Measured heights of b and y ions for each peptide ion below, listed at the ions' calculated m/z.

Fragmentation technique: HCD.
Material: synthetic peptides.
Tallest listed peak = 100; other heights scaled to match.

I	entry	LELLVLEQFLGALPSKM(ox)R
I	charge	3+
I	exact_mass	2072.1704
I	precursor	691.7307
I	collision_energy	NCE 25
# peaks
175.12 2% "y1"
243.13 34% "b2"
317.67 3% "y5++"
356.22 25% "b3"
438.24 4% "y8++"
469.30 11% "b4"
568.37 8% "b5"
632.35 9% "y11++"
634.33 12% "y5"
696.87 34% "y12++"
753.41 93% "y13++"
802.95 100% "y14++"
859.49 55% "y15++"
875.48 10% "y8"
916.03 46% "y16++"
980.55 3% "y17++"
1135.63 3% "y10"

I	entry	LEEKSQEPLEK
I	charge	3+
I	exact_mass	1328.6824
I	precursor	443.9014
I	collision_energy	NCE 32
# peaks
147.11 47% "y1"
243.13 32% "b2"
243.65 11% "y4++"
276.16 39% "y2"
372.18 3% "b3"
389.24 12% "y3"
422.71 1% "b7++"
479.76 35% "y8++"
486.29 100% "y4"
500.27 1% "b4"
544.29 17% "y9++"
587.30 1% "b5"
592.30 1% "b10++"
608.81 23% "y10++"
615.33 15% "y5"
715.36 3% "b6"
743.39 9% "y6"
830.43 60% "y7"
844.40 3% "b7"
941.46 4% "b8"
958.52 9% "y8"
1087.56 1% "y9"

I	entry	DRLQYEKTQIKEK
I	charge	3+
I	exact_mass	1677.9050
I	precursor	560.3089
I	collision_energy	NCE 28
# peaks
147.11 81% "y1"
272.14 17% "b2"
276.16 46% "y2"
373.72 55% "y6++"
385.22 12% "b3"
403.20 12% "b6++"
404.25 23% "y3"
437.77 43% "y7++"
467.24 11% "b7++"
513.28 63% "b4"
517.33 31% "y4"
517.77 37% "b8++"
581.80 29% "b9++"
638.34 30% "b10++"
645.39 35% "y5"
676.34 53% "b5"
702.39 70% "b11++"
704.40 9% "y11++"
746.44 81% "y6"
766.91 94% "b12++"
805.38 100% "b6"
874.54 21% "y7"
933.48 37% "b7"

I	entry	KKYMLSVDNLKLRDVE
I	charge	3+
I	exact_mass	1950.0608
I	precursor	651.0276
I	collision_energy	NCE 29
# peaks
129.10 100% "b2++"
148.06 72% "y1"
247.13 7% "y2"
257.20 9% "b2"
483.26 5% "b8++"
493.79 8% "y8++"
540.28 7% "b9++"
600.83 5% "y10++"
631.34 21% "y5"
644.35 10% "y11++"
700.89 11% "y12++"
759.44 17% "y6"
766.41 17% "y13++"
847.94 50% "y14++"
911.99 23% "y15++"
1101.59 9% "y9"

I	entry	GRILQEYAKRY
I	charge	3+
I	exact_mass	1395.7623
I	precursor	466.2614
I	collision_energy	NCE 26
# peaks
182.08 1% "y1"
214.13 1% "b2"
269.16 1% "y4++"
284.68 1% "b5++"
327.21 1% "b3"
338.18 1% "y2"
349.20 1% "b6++"
350.69 3% "y5++"
415.21 1% "y6++"
430.73 1% "b7++"
440.30 2% "b4"
466.25 100% "b8++"
535.79 1% "y8++"
537.31 4% "y4"
568.36 2% "b5"
592.33 1% "y9++"
697.40 4% "b6"
700.38 3% "y5"
829.42 2% "y6"
860.46 1% "b7"
957.48 1% "y7"

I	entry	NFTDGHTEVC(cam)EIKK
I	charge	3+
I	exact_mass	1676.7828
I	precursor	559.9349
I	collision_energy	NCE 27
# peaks
147.11 6% "y1"
262.12 16% "b2"
275.21 4% "y2"
339.19 1% "y5++"
363.17 1% "b3"
388.29 2% "y3"
388.72 2% "y6++"
501.22 2% "b9++"
503.77 3% "y8++"
517.33 2% "y4"
572.29 4% "y9++"
600.81 15% "y10++"
658.32 24% "y11++"
677.37 4% "y5"
708.84 100% "y12++"
776.43 3% "y6"
782.38 12% "y13++"
902.36 1% "b8"
905.48 2% "y7"
1006.52 4% "y8"

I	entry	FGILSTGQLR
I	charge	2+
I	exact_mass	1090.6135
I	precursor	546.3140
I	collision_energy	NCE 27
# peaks
175.12 3% "y1"
205.10 14% "b2"
287.67 1% "y5++"
288.20 2% "y2"
318.18 49% "b3"
331.19 1% "y6++"
387.73 4% "y7++"
416.26 2% "y3"
431.27 7% "b4"
444.27 3% "y8++"
472.78 1% "y9++"
473.28 18% "y4"
518.30 3% "b5"
574.33 35% "y5"
619.34 1% "b6"
661.36 100% "y6"
774.45 67% "y7"
804.43 1% "b8"
887.53 6% "y8"
917.51 1% "b9"
944.55 9% "y9"

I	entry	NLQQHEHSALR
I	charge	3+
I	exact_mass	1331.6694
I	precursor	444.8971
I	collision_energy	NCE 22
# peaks
175.12 6% "y1"
228.13 24% "b2"
292.17 4% "y5++"
356.19 7% "b3"
425.22 18% "y7++"
446.27 10% "y4"
489.25 21% "y8++"
553.28 100% "y9++"
583.33 6% "y5"
609.82 25% "y10++"
849.43 4% "y7"

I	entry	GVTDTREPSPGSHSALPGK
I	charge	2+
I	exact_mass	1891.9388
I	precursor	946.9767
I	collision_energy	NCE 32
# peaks
147.11 6% "y1"
157.10 2% "b2"
204.13 10% "y2"
301.19 100% "y3"
414.27 16% "y4"
485.31 5% "y5"
572.34 7% "y6"
630.32 7% "b6"
661.31 15% "b13++"
704.83 39% "b14++"
740.34 85% "b15++"
759.36 9% "b7"
760.89 24% "y15++"
796.89 78% "b16++"
845.41 6% "b17++"
873.92 5% "b18++"
943.45 14% "b9"
950.51 10% "y10"
1134.59 7% "y12"
1184.55 7% "b12"
1321.61 9% "b13"
1408.65 4% "b14"
1479.68 11% "b15"
1592.77 49% "b16"

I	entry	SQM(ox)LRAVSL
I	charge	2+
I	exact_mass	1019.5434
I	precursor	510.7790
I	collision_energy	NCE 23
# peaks
132.10 16% "y1"
216.10 35% "b2"
219.13 91% "y2"
316.66 2% "b5++"
318.20 3% "y3"
352.18 13% "b6++"
363.13 9% "b3"
389.24 2% "y4"
401.72 23% "b7++"
403.23 1% "y7++"
445.23 41% "b8++"
467.26 7% "y8++"
476.22 4% "b4"
545.34 13% "y5"
632.32 8% "b5"
658.42 18% "y6"
703.36 18% "b6"
802.42 100% "b7"
805.46 59% "y7"
889.46 20% "b8"